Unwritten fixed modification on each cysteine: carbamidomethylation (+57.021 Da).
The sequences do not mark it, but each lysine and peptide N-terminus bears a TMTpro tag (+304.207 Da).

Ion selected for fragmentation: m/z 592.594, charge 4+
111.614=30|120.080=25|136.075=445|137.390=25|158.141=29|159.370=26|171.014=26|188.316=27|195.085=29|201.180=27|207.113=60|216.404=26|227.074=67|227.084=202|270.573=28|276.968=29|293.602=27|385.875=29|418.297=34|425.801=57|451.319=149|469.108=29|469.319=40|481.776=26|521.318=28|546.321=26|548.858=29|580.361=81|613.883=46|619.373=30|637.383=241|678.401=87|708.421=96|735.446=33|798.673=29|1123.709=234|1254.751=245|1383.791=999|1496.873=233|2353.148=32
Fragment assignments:
- 451.319: y1 +K
- 580.361: y2 +E
- 637.383: y3 +G
- 708.421: y4 +A
- 425.801: b2^2+ +KI
- 469.319: b3^2+ +S
- 1123.709: b4 +W
- 1254.751: b5 +M
- 1383.791: b6 +E
- 1496.873: b7 +I
- 619.373: y3-18
- 136.075: imm Y
Candidate: KISWMEIYAGEK - near certain
Monoisotopic mass: 2366.3490 Da | Cleavages seen: 10 of 11 | Order not shown by the fragments: K1-I2

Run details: Digestion of the proteins employed trypsin. Instrument for these spectra: Orbitrap Exploris 480. The software merged each recognised isotope cluster into one peak at charge 1.